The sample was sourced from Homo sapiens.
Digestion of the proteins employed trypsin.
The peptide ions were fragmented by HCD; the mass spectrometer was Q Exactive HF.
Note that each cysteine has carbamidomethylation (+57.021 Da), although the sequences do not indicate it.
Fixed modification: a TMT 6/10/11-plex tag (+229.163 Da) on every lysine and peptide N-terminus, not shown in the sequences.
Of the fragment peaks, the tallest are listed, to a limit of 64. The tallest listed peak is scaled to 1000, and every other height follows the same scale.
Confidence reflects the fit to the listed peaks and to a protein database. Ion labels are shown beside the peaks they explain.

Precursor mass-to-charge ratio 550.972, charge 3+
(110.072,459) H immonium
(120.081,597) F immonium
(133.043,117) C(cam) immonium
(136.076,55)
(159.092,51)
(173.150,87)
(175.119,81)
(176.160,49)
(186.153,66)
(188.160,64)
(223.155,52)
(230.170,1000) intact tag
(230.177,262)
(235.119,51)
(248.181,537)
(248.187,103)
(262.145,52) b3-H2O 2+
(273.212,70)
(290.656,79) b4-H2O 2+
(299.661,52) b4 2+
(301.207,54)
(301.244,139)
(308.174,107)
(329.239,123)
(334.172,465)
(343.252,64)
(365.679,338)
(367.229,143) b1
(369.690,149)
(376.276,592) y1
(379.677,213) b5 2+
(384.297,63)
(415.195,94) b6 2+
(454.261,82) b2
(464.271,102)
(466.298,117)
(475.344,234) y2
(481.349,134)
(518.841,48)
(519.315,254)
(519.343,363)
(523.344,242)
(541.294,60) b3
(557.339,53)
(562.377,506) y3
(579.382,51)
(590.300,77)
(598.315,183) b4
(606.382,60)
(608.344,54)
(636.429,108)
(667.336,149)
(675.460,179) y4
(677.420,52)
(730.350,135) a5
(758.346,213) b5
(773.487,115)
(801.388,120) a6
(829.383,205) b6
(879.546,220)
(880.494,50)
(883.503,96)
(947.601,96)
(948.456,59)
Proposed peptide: HSSGCAFLSVK, probability 99%
Formula: C67[13C]8H121N17[15N]2O20S; Calculated mass: 1649.8965 Da; Explained intensity: 49%; Cleavages seen: 10 of 10; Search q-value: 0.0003; Order taken from the database: none